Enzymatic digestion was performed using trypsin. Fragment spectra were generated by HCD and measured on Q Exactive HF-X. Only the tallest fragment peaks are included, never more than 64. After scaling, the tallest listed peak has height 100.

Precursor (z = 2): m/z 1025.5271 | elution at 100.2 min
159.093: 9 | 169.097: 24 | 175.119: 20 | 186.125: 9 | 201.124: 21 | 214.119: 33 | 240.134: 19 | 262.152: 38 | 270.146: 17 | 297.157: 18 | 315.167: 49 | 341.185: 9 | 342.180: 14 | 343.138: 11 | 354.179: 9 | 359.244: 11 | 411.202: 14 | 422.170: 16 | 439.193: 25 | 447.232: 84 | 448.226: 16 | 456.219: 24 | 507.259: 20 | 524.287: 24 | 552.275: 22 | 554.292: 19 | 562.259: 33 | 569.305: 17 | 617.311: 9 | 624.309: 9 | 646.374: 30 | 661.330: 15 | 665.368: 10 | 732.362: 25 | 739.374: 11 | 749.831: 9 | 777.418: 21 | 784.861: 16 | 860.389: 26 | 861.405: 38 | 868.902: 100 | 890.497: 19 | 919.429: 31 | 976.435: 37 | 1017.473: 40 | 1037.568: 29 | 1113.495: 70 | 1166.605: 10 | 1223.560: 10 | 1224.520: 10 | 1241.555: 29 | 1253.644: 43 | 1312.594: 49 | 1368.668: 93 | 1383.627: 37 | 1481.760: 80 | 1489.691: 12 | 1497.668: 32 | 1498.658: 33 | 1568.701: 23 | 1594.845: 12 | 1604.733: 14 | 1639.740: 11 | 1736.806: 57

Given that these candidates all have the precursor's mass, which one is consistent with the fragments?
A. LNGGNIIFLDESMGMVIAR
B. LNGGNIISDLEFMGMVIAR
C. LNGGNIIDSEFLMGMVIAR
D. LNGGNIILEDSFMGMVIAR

C, which is LNGGNIIDSEFLMGMVIAR. Tally of matched b and y ions: 10 for A, 11 for B, 14 for C and 10 for D.

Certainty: 0.99
Peak annotations: 175.119 is y1 | 359.244 is y3 | 646.374 is y6 | 777.418 is y7 | 890.497 is y8 | 1037.568 is y9 | 1166.605 is y10 | 1253.644 is y11 | 1368.668 is y12 | 1481.760 is y13 | 1594.845 is y14 | 342.180 is b4 | 456.219 is b5 | 569.305 is b6 | 439.193 is b5-NH3 | 552.275 is b6-NH3 | 665.368 is b7-NH3 | 343.138 is int(NGGN)